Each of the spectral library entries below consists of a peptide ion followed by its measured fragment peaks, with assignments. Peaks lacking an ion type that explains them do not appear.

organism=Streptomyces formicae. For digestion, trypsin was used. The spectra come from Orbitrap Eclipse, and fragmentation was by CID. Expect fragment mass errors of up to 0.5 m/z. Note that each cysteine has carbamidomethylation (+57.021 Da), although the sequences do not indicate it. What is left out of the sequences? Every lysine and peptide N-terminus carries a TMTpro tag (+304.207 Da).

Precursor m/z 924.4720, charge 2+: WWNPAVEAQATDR
> 462.2/41 y4
> 463.2/147 a1
> 491.2/320 b1
> 590.4/63 y5
> 649.3/83 a2
> 661.3/246 y6
> 662.4/45 y6 iso1
> 677.4/236 b2
> 763.4/65 a3
> 790.4/256 y7
> 791.5/750 b3
> 792.4/90 b3 iso1
> 888.4/74 b4
> 889.3/794 y8
> 959.5/127 b5
> 1039.4/47 y10-H2O
> 1057.5/999 y10
> 1171.5/517 y11
> 1187.6/334 b7
> 1258.6/114 b8
> 1357.6/919 y12
> 1358.5/171 y12 iso1
> 1386.7/111 b9
> 1673.8/416 b12
> 1674.9/84 b12 iso1
How sure: very strong

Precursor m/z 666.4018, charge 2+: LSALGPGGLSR
> 390.3/297 a1
> 418.3/560 b1
> 505.4/293 b2
> 548.4/134 a3
> 558.4/106 b3-H2O
> 576.3/386 b3
> 586.3/325 y6
> 626.3/328 y7-NH3
> 643.3/719 y7
> 644.3/347 y7 iso1
> 657.3/768 precursor-H2O 2+
> 689.5/622 b4
> 746.3/331 b5
> 756.5/285 y8
> 827.5/510 y9
> 897.4/98 y10-NH3
> 914.4/999 y10
> 957.4/121 b8
> 1070.5/171 b9
> 1157.6/192 b10
> 1158.7/70 b10 iso1
How sure: very strong

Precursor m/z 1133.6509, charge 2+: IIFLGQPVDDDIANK
> 390.3/72 a1
> 418.3/258 b1
> 451.4/87 y1
> 531.4/287 b2
> 532.5/46 b2 iso1
> 565.4/128 y2
> 636.4/200 y3
> 637.4/94 y3 iso1
> 650.5/35 a3
> 678.4/311 b3
> 749.4/222 y4
> 750.5/129 y4 iso1
> 791.6/456 b4
> 848.6/145 b5
> 864.5/246 y5
> 948.6/55 a6
> 962.4/26 y6-NH3
> 976.7/834 b6
> 979.5/239 y6
> 1094.6/111 y7
> 1172.7/81 b8
> 1273.6/96 y9-NH3
> 1287.7/144 b9
> 1290.7/999 y9
> 1401.7/117 y10-NH3
> 1402.7/157 b10
> 1457.7/38 y11-H2O
> 1458.7/68 y11-NH3
> 1459.8/59 y11-NH3 iso1
> 1475.7/335 y11
> 1517.8/115 b11
> 1588.8/165 y12
> 1630.8/63 b12
> 1701.9/54 b13
> 1736.0/152 y13
How sure: very strong